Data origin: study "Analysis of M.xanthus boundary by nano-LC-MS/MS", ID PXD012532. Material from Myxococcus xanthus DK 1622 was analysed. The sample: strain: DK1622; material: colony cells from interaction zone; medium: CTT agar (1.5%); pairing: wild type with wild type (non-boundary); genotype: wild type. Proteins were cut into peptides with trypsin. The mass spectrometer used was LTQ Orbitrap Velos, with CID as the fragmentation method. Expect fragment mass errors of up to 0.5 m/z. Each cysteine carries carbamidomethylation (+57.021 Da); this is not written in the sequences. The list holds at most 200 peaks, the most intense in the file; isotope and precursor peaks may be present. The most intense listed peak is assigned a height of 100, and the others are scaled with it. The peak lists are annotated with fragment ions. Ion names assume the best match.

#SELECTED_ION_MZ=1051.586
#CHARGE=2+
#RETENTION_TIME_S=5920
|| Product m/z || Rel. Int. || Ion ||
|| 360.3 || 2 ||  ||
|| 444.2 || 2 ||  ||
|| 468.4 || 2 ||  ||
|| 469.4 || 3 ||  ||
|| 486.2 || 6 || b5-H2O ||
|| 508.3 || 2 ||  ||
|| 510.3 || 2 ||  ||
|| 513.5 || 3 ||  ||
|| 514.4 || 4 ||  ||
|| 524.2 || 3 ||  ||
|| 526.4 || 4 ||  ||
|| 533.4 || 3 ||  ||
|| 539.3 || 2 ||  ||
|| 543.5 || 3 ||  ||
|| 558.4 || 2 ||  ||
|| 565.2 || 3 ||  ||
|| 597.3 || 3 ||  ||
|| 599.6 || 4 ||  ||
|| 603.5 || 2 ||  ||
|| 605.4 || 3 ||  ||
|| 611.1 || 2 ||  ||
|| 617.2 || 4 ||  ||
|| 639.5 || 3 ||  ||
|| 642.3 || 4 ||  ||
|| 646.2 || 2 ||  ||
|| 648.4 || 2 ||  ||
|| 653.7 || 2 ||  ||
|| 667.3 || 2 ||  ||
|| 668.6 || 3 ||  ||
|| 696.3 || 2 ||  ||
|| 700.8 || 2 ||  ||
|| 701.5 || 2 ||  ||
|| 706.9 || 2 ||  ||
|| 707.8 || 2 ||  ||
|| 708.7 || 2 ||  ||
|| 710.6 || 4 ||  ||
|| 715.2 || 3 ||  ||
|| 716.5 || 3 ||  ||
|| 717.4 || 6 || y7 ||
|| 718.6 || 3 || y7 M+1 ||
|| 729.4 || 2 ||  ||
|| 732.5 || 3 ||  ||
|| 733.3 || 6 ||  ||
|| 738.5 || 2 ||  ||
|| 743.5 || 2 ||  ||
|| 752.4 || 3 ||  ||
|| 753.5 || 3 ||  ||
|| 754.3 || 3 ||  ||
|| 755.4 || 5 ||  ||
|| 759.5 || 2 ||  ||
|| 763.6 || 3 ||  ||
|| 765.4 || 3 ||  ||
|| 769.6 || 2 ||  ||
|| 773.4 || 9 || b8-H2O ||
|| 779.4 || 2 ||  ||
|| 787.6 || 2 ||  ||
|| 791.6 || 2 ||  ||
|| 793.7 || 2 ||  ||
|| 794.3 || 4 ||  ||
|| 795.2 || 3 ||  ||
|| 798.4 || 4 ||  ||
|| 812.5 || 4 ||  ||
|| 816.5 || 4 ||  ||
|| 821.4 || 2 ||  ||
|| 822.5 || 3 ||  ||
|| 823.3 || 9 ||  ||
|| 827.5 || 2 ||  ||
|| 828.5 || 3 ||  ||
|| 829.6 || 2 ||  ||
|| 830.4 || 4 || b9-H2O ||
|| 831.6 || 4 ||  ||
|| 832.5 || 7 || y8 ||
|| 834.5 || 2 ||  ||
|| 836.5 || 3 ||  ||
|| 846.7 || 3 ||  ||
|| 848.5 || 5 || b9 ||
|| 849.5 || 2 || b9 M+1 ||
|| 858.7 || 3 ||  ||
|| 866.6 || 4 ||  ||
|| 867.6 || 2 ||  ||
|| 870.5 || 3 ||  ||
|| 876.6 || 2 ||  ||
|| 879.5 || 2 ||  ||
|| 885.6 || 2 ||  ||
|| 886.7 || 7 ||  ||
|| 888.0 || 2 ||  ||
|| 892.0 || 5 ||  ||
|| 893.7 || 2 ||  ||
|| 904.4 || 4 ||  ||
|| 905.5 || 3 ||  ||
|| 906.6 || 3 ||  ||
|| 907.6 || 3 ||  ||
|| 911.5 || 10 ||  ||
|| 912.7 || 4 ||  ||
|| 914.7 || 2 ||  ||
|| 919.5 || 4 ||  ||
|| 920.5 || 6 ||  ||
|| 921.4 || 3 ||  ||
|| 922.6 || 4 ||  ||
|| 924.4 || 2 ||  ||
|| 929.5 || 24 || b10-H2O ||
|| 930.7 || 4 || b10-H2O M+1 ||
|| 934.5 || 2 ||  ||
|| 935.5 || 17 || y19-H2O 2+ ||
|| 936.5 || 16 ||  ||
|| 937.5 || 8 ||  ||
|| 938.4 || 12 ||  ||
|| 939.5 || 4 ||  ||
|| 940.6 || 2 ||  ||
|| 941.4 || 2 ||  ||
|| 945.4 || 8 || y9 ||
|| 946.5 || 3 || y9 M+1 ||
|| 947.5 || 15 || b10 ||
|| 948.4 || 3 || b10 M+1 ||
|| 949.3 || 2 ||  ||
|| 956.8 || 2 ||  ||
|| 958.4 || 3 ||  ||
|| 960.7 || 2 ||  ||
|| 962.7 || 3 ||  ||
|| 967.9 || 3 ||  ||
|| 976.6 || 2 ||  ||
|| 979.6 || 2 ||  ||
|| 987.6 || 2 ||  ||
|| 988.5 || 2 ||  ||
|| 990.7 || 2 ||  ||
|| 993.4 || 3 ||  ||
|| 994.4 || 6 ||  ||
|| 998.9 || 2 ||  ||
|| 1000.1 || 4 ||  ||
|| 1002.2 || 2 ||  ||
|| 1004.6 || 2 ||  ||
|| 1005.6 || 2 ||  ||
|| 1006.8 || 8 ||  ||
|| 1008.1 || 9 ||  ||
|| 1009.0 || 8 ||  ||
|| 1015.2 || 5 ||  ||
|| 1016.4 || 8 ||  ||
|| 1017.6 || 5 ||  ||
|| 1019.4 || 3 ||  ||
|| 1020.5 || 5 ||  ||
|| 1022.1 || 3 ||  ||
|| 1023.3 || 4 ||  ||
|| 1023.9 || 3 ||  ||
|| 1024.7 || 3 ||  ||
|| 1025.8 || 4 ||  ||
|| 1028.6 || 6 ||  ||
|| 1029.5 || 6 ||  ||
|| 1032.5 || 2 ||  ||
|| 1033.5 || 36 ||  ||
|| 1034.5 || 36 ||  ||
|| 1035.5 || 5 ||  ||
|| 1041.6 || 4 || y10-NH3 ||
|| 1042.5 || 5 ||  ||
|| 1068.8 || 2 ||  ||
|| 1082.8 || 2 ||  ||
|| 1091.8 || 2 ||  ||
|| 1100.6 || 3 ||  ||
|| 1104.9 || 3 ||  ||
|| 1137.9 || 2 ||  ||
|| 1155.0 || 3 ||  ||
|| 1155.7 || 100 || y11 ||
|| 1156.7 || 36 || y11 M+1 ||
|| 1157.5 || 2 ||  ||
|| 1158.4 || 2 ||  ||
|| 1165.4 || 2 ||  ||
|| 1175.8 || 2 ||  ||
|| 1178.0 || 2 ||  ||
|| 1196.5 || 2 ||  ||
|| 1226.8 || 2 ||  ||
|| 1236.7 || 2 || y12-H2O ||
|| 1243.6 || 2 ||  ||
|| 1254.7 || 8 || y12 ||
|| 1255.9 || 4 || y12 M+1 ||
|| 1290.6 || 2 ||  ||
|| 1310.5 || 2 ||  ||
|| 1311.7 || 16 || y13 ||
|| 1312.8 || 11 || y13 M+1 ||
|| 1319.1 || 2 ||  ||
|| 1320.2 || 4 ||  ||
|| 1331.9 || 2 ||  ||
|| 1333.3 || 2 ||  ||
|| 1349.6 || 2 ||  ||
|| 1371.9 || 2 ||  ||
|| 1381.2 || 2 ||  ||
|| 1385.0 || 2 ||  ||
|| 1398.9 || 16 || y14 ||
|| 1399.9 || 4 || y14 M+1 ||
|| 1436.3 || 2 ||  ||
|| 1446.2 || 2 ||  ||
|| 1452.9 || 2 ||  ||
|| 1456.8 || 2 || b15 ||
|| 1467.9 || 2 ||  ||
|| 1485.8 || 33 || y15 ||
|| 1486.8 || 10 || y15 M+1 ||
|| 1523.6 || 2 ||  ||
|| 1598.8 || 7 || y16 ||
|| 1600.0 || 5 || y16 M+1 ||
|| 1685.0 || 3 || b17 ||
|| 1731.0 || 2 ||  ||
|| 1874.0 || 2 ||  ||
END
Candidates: {"TLGTMISSGVPILDALDVTAK": "probable, 90%"}
Modifications: none | Molecular formula: C92H160N22O31S | Bonds covered: 11 of 20 | Protein match: Type IV pilus assembly protein PilC (pilC, Q1D0A0) | Location: 289-309 | Order not shown by the fragments: T1-M5, P11-I12, L16-D17, V18-K21